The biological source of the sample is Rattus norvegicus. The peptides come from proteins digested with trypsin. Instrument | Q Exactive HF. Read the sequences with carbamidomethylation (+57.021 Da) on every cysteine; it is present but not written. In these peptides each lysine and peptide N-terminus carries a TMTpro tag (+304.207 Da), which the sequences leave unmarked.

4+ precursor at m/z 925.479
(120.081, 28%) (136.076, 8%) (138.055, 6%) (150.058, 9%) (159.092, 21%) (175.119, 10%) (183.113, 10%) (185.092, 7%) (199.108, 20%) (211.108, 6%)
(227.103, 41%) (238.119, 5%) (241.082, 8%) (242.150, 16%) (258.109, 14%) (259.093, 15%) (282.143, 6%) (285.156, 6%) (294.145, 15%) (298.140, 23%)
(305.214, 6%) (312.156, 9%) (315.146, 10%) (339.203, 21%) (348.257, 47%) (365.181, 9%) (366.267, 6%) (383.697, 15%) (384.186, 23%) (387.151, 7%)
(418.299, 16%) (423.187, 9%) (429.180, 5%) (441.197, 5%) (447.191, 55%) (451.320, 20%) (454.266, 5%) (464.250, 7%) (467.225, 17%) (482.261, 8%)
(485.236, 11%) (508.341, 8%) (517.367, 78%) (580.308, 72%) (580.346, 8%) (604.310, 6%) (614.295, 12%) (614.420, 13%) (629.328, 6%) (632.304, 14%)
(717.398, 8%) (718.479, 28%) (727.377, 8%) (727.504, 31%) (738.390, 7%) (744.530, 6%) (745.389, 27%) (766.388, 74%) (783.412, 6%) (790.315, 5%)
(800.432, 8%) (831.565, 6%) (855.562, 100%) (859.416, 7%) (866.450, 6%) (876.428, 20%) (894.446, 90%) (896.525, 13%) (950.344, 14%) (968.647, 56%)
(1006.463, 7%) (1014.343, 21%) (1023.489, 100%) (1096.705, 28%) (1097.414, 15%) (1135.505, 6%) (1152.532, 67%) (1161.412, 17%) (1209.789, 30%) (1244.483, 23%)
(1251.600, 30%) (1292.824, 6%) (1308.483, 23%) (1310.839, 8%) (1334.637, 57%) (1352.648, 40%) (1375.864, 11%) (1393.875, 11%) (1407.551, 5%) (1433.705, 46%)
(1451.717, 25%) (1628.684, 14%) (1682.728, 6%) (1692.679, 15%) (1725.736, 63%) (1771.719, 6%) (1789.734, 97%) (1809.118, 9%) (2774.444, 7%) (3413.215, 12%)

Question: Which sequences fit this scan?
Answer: LVPLQIQLTTLGNLTPPSTVFFCCDM(ox)QER
Conf.: 99%
Next best: -

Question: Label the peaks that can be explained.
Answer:
* 175.119 = y_1+ +R
* 1014.343 = y_7+
* 1161.412 = y_8+ +F
* 1308.483 = y_9+ +F
* 1407.551 = y_10+ +V
* 1692.679 = y_13+ +PST
* 1789.734 = y_14+ +P
* 418.299 = b_1+ +L
* 517.367 = b_2+ +V
* 614.420 = b_3+ +P
* 727.504 = b_4+ +L
* 855.562 = b_5+ +Q
* 968.647 = b_6+ +I
* 1096.705 = b_7+ +Q
* 1209.789 = b_8+ +L
* 1310.839 = b_9+ +T
* 1809.118 = b_14+
* 790.315 = y_6-CH4SO+
* 950.344 = y_7-CH4SO+
* 1097.414 = y_8-CH4SO+
* 1244.483 = y_9-CH4SO+
* 1628.684 = y_13-CH4SO+
* 1725.736 = y_14-CH4SO+
* 1771.719 = y_14-H2O+
* 1135.505 = y_19-H2O++
* 1292.824 = b_9-H2O+
* 1393.875 = b_10-H2O+
* 282.143 = internal-PPS
* 285.156 = internal-LGN
* 339.203 = internal-PLQ
* 482.261 = internal-PPSTV
* 580.346 = internal-PLQIQ
* 629.328 = internal-PPSTVF
* 120.081 = imm. F
* 305.214 = whole tag